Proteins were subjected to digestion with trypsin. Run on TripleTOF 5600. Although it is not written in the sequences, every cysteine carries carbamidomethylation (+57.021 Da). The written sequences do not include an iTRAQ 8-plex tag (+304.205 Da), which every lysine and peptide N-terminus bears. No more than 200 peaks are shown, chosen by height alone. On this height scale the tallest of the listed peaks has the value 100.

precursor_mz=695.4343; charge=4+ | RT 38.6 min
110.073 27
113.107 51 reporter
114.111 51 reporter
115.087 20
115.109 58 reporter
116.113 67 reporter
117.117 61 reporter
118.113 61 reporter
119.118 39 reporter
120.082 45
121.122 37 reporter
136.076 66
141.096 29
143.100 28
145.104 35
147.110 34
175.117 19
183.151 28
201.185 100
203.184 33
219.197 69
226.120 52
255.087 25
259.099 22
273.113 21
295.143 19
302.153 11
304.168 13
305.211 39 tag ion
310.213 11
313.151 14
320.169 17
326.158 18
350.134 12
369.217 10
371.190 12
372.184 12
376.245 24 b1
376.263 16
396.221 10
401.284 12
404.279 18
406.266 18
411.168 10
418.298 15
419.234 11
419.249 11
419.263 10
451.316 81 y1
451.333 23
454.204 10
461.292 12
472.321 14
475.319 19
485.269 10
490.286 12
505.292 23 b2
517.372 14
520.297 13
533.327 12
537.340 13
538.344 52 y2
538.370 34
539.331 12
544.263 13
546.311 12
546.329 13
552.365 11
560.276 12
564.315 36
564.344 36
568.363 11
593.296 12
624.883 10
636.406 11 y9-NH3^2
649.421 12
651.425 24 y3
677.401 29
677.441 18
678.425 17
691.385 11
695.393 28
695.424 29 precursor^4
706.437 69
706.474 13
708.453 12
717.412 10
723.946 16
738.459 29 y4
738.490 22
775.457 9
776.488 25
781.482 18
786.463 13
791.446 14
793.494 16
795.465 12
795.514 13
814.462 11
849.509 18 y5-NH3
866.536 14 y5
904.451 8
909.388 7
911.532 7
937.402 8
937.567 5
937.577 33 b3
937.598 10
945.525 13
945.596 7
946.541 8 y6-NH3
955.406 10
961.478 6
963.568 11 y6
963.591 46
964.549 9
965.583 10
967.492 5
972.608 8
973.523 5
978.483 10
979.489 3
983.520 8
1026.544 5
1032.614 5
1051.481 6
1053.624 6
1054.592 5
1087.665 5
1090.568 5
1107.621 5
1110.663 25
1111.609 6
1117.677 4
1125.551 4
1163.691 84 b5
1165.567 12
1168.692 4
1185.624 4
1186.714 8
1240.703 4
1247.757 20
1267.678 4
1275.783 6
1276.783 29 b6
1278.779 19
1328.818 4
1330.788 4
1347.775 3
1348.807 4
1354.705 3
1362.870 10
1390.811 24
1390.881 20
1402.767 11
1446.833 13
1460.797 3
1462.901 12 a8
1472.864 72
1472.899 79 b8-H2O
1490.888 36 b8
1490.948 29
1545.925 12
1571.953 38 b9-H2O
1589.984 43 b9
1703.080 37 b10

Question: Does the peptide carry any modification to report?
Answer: No modifications to list.

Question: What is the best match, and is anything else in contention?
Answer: AEKPELLTVILPQSLSK
Match confidence: near certain
Other possibilities: none found

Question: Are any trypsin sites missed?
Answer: Zero missed sites.

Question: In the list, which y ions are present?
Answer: y1, y2, y3, y4, y5 and y6.

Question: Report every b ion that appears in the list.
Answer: b1, b2, b3, b5, b6, b8, b9 and b10.

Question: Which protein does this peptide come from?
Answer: Uncharacterized protein (Ahy_B01g056292, A0A445AYG9), residues 193 to 209; it is shared, with other genes numbering 1.